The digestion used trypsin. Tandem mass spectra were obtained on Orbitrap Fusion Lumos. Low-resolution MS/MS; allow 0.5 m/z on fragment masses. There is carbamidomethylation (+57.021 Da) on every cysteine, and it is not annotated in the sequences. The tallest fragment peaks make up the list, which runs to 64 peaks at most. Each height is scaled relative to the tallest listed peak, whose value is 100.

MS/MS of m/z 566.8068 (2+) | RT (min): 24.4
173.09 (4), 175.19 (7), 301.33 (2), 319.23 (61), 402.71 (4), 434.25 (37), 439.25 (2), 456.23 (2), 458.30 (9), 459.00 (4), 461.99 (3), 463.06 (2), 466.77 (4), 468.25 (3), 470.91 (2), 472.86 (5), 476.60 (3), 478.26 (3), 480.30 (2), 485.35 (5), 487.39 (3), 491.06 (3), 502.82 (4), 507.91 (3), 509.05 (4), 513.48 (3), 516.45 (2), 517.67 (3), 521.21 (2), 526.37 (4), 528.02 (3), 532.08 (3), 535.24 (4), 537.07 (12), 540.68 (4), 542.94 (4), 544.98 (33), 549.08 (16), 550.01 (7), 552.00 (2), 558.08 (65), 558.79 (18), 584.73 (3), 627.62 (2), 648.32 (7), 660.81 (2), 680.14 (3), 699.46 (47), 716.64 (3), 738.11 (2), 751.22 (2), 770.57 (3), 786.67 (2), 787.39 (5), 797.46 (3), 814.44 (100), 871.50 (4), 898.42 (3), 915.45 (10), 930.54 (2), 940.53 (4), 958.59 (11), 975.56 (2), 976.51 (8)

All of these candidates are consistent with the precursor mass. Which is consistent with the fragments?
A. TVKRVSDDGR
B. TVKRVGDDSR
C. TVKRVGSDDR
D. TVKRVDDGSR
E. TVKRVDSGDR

Candidate D, TVKRVDDGSR. Counting the matched b and y ions gives 11 for A, 10 for B, 9 for C, 14 for D and 12 for E.

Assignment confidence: 99%
Peaks accounted for: a2 (173.09), y1 (175.19), y3 (319.23), y7²⁺ (402.71), y4 (434.25), y8²⁺ (466.77), b4-NH3 (468.25), b4 (485.35), y5 (549.08), y5+i (550.01), parent-H2O²⁺ (558.08), parent-NH3²⁺ (558.79), y6 (648.32), b6 (699.46), y7-NH3 (787.39), b7-NH3 (797.46), b7 (814.44), b8 (871.50), y8-NH3 (915.45), b9-H2O (940.53), b9 (958.59)